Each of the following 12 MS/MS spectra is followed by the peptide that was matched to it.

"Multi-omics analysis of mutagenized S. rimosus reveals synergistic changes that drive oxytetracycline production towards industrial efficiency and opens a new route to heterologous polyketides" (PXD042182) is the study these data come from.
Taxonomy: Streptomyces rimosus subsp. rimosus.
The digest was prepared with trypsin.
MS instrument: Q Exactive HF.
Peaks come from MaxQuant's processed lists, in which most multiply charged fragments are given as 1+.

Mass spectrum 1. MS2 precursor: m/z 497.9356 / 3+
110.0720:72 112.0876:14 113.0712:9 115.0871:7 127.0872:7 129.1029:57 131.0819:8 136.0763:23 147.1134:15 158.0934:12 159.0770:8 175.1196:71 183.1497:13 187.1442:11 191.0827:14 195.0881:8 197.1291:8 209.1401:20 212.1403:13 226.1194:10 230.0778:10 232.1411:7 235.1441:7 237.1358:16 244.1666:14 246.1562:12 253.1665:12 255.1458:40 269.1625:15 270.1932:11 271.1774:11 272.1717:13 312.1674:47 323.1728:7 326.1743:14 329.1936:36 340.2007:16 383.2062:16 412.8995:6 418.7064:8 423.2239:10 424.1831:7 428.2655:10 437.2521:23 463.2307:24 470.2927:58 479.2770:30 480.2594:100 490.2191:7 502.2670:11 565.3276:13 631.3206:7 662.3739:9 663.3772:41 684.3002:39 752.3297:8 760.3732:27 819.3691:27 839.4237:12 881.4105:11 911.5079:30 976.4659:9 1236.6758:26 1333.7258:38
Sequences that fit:
#1 GTPPLDPTRPQGQK, highly likely
Mass error: +0.6 ppm
Bond coverage: 4 of 13
Precursor neutral mass: 1490.785 Da
Peak labels:
112.0876,imm. R-NH3
129.1029,y1-H2O
131.0819,a2
147.1134,y1
159.0770,b2
412.8995,y11 3+
911.5079,y8
1236.6758,y11
1333.7258,y12

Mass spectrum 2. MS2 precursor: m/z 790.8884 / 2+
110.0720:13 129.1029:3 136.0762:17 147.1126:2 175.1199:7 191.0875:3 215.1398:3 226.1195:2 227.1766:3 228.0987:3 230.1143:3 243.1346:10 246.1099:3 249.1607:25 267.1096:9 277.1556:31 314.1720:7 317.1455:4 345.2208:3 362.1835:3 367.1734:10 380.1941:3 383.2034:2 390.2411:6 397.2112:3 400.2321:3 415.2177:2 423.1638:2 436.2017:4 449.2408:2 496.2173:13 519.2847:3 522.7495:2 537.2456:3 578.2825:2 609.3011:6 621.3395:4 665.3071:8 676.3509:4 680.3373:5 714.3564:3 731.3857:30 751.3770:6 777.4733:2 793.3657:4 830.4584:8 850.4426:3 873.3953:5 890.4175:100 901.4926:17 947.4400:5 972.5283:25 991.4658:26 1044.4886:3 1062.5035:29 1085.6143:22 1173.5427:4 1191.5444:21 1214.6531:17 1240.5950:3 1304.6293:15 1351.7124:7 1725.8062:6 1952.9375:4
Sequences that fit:
#1 YLLEATPQGATC[+57.0215]TR, almost certain
Mass error: -2.7 ppm
Bond coverage: 10 of 13
Precursor neutral mass: 1579.762 Da
Peak labels:
136.0762,imm. Y
175.1199,y1
215.1398,LE-CO internal
226.1195,PQ internal
227.1766,LL internal
230.1143,GAT internal
243.1346,LE internal
249.1607,a2
277.1556,b2
314.1720,LEA internal
390.2411,b3
415.2177,LEAT internal
436.2017,y3
519.2847,b4
522.7495,y10-H2O 2+
537.2456,y4
665.3071,y6
793.3657,y7
873.3953,y8-NH3
890.4175,y8
991.4658,y9
1044.4886,y10-H2O
1062.5035,y10
1173.5427,y11-H2O
1191.5444,y11
1304.6293,y12

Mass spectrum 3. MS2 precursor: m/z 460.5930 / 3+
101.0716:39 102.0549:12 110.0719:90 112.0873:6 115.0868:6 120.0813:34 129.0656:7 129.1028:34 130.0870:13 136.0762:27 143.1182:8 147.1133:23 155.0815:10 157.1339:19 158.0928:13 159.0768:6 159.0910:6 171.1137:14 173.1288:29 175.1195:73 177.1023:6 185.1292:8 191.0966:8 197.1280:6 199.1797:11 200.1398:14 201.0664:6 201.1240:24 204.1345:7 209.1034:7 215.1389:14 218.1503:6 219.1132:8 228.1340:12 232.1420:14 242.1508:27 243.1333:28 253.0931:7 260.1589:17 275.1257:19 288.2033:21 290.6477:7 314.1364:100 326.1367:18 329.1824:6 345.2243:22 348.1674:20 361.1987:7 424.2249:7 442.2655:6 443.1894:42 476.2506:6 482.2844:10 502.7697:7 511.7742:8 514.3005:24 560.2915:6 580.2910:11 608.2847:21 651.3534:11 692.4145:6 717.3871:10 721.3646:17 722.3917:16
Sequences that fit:
#1 ALLIDHSTPSGLR, highly likely
Mass error: +0.2 ppm
Bond coverage: 5 of 12
Precursor neutral mass: 1378.757 Da
Peak labels:
110.0719,imm. H
112.0873,imm. R-NH3
157.1339,a2
158.0928,y1-NH3
175.1195,y1
185.1292,b2
288.2033,y2
345.2243,y3
717.3871,y7

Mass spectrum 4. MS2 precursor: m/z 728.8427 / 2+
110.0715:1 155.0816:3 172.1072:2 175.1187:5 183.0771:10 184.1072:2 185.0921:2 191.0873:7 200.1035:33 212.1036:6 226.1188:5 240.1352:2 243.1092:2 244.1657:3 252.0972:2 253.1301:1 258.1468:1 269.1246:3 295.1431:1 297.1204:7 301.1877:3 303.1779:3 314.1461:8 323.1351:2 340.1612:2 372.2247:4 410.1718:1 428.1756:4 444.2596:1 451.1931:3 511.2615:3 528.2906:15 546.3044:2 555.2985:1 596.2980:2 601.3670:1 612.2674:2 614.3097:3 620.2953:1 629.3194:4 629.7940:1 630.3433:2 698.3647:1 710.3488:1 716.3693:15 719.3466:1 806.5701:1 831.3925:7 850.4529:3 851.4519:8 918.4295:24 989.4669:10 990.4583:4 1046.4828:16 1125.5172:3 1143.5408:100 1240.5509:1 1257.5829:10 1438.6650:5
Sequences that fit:
#1 AQNPGASDSTPQGAR, almost certain
Mass error: +0.4 ppm
Bond coverage: 10 of 14
Precursor neutral mass: 1455.671 Da
Peak labels:
155.0816,PG internal
172.1072,a2
175.1187,y1
183.0771,b2-NH3
184.1072,NP-CO internal
200.1035,b2
212.1036,NP internal
226.1188,PQ internal
243.1092,QN internal
269.1246,NPG internal
297.1204,b3-NH3
303.1779,y3
314.1461,b3
340.1612,QNP internal
428.1756,PGASD internal
451.1931,b5-NH3
511.2615,y5-NH3
528.2906,y5
620.2953,y13-H2O 2+
698.3647,y7-H2O
716.3693,y7
831.3925,y8
918.4295,y9
989.4669,y10
1046.4828,y11
1143.5408,y12
1240.5509,y13-NH3
1257.5829,y13

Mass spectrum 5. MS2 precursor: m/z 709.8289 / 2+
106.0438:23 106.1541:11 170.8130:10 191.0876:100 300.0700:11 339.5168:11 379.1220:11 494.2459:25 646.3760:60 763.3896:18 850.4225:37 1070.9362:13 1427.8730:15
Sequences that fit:
#1 SNETHSTSTTTPR, highly likely
Mass error: -0.1 ppm
Bond coverage: 3 of 12
Precursor neutral mass: 1417.643 Da
Peak labels:
494.2459,y9 2+
763.3896,y7
850.4225,y8

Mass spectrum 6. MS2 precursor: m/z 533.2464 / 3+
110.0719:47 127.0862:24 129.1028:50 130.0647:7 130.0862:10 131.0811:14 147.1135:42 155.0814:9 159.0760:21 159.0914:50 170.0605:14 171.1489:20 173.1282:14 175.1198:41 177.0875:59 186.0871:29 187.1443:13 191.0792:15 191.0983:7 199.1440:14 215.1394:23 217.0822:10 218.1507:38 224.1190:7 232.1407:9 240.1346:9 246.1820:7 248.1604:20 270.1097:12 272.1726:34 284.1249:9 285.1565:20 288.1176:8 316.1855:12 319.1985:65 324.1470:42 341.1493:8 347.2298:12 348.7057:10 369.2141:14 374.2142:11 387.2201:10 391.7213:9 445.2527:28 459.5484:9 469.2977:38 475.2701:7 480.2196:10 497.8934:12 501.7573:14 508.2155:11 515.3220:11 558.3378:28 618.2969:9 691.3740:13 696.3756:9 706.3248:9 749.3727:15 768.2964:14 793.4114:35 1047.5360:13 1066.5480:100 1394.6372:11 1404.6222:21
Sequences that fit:
#1 WHEKNEEKGPGESA, highly likely
Mass error: +0.3 ppm
Bond coverage: 4 of 13
Precursor neutral mass: 1596.717 Da
Peak labels:
110.0719,imm. H
159.0760,y2-H2O
159.0914,imm. W
177.0875,y2
284.1249,PGE internal
288.1176,y3-H2O
324.1470,b2
618.2969,b10 2+
706.3248,y13 2+
1394.6372,y13-NH3
1404.6222,b12-NH3

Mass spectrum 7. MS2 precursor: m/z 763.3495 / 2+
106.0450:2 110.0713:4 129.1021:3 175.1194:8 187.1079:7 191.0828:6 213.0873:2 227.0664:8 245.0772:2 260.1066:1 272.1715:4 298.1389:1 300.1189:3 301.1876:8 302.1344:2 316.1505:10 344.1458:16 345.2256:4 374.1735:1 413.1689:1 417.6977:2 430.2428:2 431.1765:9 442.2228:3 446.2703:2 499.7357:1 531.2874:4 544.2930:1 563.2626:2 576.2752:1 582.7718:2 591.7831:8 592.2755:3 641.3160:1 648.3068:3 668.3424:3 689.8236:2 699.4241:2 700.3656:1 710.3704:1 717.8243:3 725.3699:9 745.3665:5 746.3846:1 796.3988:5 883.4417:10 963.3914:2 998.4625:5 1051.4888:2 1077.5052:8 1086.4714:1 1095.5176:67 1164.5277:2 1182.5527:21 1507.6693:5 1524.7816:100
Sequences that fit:
#1 [+42.0106]-SDVSPDSAGHTGTPR, almost certain
Mass error: +2.6 ppm
Bond coverage: 12 of 14
Precursor neutral mass: 1524.684 Da
Peak labels:
110.0713,imm. H
175.1194,y1
187.1079,VS internal
213.0873,PD internal
227.0664,b2-H2O
245.0772,b2
272.1715,y2
300.1189,SPD internal
302.1344,DVS internal
316.1505,a3
344.1458,b3
413.1689,b4-H2O
430.2428,y4
431.1765,b4
442.2228,y9 2+
499.7357,y10 2+
531.2874,y5
582.7718,y12-H2O 2+
591.7831,y12 2+
641.3160,y13 2+
668.3424,y6
689.8236,y14-H2O 2+
725.3699,y7
796.3988,y8
883.4417,y9
998.4625,y10
1077.5052,y11-H2O
1095.5176,y11
1164.5277,y12-H2O
1182.5527,y12

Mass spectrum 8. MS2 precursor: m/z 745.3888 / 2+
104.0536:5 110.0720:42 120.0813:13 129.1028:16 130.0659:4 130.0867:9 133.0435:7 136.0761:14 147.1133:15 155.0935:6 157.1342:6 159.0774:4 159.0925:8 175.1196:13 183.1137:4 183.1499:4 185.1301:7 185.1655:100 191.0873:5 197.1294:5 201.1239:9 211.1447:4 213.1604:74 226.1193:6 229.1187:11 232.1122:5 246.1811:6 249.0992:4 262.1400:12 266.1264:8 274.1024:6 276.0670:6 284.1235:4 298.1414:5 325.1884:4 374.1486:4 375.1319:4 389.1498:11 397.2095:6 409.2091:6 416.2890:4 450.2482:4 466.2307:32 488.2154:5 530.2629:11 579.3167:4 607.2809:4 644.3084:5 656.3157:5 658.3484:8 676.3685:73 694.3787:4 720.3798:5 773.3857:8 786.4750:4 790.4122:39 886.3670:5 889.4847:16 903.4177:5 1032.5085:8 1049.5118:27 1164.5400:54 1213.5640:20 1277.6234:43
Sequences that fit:
#1 LVIDC[+57.0215]VNPLGFDK, almost certain
Mass error: -1.1 ppm
Bond coverage: 11 of 12
Precursor neutral mass: 1488.763 Da
Peak labels:
120.0813,imm. F
129.1028,y1-H2O
130.0867,y1-NH3
133.0435,imm. C(cam)
147.1133,y1
183.1499,PL-CO internal
185.1655,a2
201.1239,ID-CO internal
211.1447,PL internal
213.1604,b2
229.1187,ID internal
262.1400,y2
276.0670,DC[+57.0215] internal
325.1884,NPL internal
374.1486,C[+57.0215]VN internal
375.1319,DC[+57.0215]V internal
389.1498,IDC[+57.0215] internal
409.2091,y3
466.2307,y4
488.2154,VIDC[+57.0215] internal
530.2629,PLGFD internal
579.3167,y5
676.3685,y6
773.3857,y7-NH3
790.4122,y7
889.4847,y8
1049.5118,y9
1164.5400,y10
1277.6234,y11

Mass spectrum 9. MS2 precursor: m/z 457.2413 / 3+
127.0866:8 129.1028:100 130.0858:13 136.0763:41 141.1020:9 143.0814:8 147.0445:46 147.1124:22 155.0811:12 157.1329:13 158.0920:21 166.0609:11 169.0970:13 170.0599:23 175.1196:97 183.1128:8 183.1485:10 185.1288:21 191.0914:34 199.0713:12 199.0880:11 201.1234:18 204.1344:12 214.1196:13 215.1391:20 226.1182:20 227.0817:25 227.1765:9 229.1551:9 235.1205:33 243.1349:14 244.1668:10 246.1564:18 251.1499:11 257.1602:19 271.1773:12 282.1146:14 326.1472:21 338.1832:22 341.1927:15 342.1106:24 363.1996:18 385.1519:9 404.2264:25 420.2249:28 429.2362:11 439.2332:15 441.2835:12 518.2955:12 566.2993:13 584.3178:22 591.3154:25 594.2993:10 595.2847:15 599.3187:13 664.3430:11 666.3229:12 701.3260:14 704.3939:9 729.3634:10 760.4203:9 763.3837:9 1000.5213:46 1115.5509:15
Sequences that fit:
#1 AHATDVALEVTSR, highly likely
Mass error: +1.7 ppm
Bond coverage: 5 of 12
Precursor neutral mass: 1368.702 Da
Peak labels:
158.0920,y1-NH3
175.1196,y1
191.0914,b2-H2O
363.1996,y3
591.3154,y5
595.2847,b6
666.3229,b7
704.3939,y6

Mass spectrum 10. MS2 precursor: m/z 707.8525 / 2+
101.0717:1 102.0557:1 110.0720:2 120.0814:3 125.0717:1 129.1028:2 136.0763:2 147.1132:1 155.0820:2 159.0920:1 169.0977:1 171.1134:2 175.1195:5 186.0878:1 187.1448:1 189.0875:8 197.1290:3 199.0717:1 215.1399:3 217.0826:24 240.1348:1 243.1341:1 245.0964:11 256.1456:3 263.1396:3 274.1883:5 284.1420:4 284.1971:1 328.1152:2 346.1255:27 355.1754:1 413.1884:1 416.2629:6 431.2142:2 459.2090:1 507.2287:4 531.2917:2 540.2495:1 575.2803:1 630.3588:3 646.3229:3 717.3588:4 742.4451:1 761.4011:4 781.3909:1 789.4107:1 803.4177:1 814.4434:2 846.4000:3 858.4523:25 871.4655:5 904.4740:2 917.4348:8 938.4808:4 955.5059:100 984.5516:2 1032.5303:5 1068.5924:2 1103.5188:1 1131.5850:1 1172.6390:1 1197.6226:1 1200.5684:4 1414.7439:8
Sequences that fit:
#1 ITPWAEAAADDVR, highly likely
Mass error: +1.1 ppm
Bond coverage: 9 of 12
Precursor neutral mass: 1413.690 Da
Peak labels:
102.0557,imm. E
159.0920,imm. W
175.1195,y1
187.1448,a2
197.1290,b2-H2O
215.1399,b2
274.1883,y2
284.1971,a3
575.2803,y5
646.3229,y6
717.3588,y7
846.4000,y8
917.4348,y9
1103.5188,y10
1200.5684,y11
Probable second peptide in the scan: SEEIPPMVDQIR, charge 2, m/z 707.36; its peaks: b2 217.0826, b3 346.1255, y3 416.2629, b4 459.2090, y4 531.2917, y5 630.3588, y6 761.4011, y7 858.4523, y8 955.5059, y9 1068.5924

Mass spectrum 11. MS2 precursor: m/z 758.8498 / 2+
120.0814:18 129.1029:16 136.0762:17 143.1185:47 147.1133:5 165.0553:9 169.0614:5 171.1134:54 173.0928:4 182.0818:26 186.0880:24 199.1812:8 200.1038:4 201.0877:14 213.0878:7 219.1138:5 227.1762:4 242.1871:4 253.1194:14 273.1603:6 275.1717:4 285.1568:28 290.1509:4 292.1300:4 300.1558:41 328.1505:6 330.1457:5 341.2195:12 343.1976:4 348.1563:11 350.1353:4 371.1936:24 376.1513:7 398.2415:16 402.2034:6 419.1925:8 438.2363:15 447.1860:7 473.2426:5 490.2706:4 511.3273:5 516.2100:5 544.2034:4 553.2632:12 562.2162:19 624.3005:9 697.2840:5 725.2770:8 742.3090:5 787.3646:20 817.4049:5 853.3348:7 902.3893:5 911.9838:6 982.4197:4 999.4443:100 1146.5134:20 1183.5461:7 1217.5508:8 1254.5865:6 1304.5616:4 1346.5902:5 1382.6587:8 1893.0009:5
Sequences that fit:
#1 AVEAFPDYADYQK, almost certain
Mass error: -2.1 ppm
Bond coverage: 11 of 12
Precursor neutral mass: 1515.685 Da
Peak labels:
120.0814,imm. F
129.1029,y1-H2O
136.0762,imm. Y
143.1185,a2
147.1133,y1
171.1134,b2
173.0928,EA-CO internal
201.0877,EA internal
213.0878,PD internal
219.1138,AF internal
275.1717,y2
292.1300,YQ internal
300.1558,b3
330.1457,EAF-H2O internal
343.1976,a4
348.1563,EAF internal
350.1353,DYA internal
371.1936,b4
376.1513,PDY internal
438.2363,y3
447.1860,PDYA internal
553.2632,y4
562.2162,PDYAD internal
624.3005,y5
725.2770,PDYADY internal
787.3646,y6
902.3893,y7
982.4197,y8-NH3
999.4443,y8
1146.5134,y9
1217.5508,y10
1346.5902,y11

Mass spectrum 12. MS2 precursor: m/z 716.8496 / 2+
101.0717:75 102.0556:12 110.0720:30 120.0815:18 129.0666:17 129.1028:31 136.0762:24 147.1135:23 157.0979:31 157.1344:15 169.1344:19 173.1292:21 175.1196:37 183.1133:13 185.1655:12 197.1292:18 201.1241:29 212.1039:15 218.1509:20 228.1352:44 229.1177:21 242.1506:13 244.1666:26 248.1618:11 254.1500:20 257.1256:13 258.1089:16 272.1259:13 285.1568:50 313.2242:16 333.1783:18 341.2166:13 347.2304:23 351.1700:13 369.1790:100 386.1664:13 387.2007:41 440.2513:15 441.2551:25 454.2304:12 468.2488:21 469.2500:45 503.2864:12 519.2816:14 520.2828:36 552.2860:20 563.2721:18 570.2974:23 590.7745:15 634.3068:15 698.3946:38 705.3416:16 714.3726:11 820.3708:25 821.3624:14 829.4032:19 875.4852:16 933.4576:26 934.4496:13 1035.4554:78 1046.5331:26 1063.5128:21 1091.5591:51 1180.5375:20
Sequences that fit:
#1 GAQELIDAATEDAK with an M+1 precursor, highly likely
Bond coverage: 11 of 13
Precursor neutral mass: 1431.685 Da (M+1 peak)
Peak labels:
101.0717,a2
102.0556,imm. E
129.0666,b2
129.1028,y1-H2O
147.1135,y1
201.1241,y2-NH3
218.1509,y2
257.1256,b3
258.1089,DAA internal
333.1783,y3
386.1664,b4
563.2721,y5
634.3068,y6
705.3416,y7
820.3708,y8
933.4576,y9
1046.5331,y10